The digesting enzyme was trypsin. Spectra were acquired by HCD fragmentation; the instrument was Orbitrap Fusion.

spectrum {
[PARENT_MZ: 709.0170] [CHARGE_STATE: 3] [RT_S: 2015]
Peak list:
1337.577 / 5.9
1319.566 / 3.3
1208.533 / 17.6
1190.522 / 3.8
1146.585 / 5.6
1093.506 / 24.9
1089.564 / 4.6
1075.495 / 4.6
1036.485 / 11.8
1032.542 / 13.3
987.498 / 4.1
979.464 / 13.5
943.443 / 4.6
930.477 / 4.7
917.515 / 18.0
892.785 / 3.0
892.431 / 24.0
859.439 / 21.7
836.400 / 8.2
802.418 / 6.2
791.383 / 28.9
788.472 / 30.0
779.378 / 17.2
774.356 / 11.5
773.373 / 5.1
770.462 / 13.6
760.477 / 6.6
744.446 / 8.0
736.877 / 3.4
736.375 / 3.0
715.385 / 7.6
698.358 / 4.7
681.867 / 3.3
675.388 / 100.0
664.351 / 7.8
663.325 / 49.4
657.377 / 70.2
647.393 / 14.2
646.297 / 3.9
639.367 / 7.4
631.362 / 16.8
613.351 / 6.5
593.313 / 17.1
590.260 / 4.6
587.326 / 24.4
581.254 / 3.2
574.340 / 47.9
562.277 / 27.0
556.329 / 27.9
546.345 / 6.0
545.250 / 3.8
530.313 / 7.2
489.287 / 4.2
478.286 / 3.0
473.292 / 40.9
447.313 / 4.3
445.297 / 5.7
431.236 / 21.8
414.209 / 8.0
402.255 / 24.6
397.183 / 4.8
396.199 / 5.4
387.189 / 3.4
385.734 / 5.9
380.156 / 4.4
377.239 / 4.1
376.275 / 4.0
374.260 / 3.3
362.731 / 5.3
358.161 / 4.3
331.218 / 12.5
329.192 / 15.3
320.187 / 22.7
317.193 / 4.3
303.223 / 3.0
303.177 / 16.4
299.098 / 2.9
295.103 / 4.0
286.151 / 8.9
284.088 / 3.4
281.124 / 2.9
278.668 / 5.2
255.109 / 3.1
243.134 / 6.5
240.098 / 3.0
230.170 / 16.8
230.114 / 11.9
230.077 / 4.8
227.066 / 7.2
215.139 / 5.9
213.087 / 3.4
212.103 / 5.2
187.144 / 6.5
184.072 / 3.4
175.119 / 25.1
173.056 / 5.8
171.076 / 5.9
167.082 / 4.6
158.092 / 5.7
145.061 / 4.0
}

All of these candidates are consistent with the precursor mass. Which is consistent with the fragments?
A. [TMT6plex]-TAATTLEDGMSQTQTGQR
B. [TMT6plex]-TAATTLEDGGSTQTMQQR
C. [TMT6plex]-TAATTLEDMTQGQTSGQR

B

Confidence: very strong
Interpreted peaks: [(675.388, "b5"), (657.377, "b5-H2O"), (663.325, "y5"), (574.340, "b4"), (473.292, "b3"), (788.472, "b6"), (791.383, "y6"), (556.329, "b4-H2O"), (562.277, "y4"), (175.119, "y1"), (1093.506, "y10"), (402.255, "b2"), (892.431, "y7"), (431.236, "y3"), (917.515, "b7"), (1208.533, "y11"), (230.170, "cleaved tag"), (303.177, "y2"), (647.393, "a5"), (770.462, "b6-H2O"), (979.464, "y8"), (1032.542, "b8"), (331.218, "b1"), (230.114, "int(TQ)"), (1036.485, "y9"), (774.356, "y6-NH3"), (286.151, "y2-NH3"), (414.209, "y3-NH3"), (760.477, "a6"), (187.144, "int(TL-CO)"), (243.134, "int(LE)"), (546.345, "a4"), (1337.577, "y12"), (215.139, "int(TL)"), (173.056, "int(DG)"), (445.297, "a3"), (158.092, "y1-NH3"), (1146.585, "b10"), (396.199, "y6²⁺"), (212.103, "int(TQ-H2O)"), (773.373, "y6-H2O"), (230.077, "int(DGG)"), (1075.495, "y10-H2O"), (1089.564, "b9"), (358.161, "int(LED)"), (145.061, "int(GS)"), (646.297, "y5-NH3"), (545.250, "y4-NH3"), (1190.522, "y11-H2O"), (387.189, "y6-H2O²⁺"), (374.260, "a2"), (1319.566, "y12-H2O"), (303.223, "a1")]